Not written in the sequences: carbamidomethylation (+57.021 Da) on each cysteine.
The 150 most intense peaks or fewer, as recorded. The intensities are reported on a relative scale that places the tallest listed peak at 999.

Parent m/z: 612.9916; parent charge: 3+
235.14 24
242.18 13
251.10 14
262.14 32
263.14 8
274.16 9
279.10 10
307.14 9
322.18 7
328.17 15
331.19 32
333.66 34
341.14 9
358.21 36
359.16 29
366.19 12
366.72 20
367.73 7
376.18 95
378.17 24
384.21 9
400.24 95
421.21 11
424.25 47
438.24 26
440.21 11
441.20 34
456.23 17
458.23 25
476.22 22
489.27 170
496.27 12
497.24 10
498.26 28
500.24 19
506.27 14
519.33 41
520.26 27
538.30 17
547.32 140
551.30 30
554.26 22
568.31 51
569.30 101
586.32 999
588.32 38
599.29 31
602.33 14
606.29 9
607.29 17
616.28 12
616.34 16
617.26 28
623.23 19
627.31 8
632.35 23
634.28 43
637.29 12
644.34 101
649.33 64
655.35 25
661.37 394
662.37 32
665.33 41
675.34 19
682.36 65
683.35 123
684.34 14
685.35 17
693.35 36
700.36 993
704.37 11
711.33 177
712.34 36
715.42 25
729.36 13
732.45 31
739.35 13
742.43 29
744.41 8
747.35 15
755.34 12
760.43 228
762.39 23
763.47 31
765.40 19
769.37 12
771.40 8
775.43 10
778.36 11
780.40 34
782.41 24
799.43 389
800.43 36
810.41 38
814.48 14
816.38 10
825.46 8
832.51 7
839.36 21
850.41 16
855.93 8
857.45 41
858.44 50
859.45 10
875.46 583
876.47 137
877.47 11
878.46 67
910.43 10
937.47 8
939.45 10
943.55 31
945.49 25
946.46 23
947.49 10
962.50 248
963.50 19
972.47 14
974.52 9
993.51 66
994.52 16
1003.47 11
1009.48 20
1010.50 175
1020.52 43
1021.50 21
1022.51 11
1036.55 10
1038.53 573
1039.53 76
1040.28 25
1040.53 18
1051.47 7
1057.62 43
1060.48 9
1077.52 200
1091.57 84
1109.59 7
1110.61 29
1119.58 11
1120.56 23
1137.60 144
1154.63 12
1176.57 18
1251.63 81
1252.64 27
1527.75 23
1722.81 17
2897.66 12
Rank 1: KLGTFNVDYVNPLNDK
Confidence: high, 99%
Mods: none; Monoisotopic mass: 1835.9418 Da; Mass error: +6.1 ppm; Bonds covered: 11 of 15; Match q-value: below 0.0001; Protein match: Outer membrane receptor for ferrienterochelin and colicins (SAMN05444388_103236, A0A1M5KW87)
What each peak is:
b2 242.18
internal-DY-28 251.10
y2 262.14
y2 M+1 263.14
internal-DY 279.10
b6-18^2+ 322.18
b6^2+ 331.19
y3-17 359.16
y3 376.18
b8^2+ 438.24
internal-PLND 440.21
y4 489.27
a5 519.33
b5 547.32
y5-18 568.31
b10^2+ 569.30
y5 586.32
b6-17 644.34
b6 661.37
b6 M+1 662.37
y6-18 682.36
y6 700.36
b7-18 742.43
b7 760.43
y7-17 782.41
y7 799.43
y7 M+1 800.43
b8-18 857.45
b8-17 858.44
b8 875.46
b8 M+1 876.47
b8 M+2 877.47
y8 962.50
y8 M+1 963.50
b9-18 1020.52
b9-17 1021.50
b9-17 M+1 1022.51
b9 1038.53
b9 M+1 1039.53
b9 M+2 1040.53
y9-17 1060.48
y9 1077.52
b10-18 1119.58
b10-17 1120.56
b10 1137.60
y10 1176.57
b11 1251.63
b11 M+1 1252.64

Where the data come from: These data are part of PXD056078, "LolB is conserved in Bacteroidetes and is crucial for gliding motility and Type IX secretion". Sample source (organism): Flavobacterium johnsoniae. Proteolysis: trypsin. MS/MS acquired on timsTOF Pro.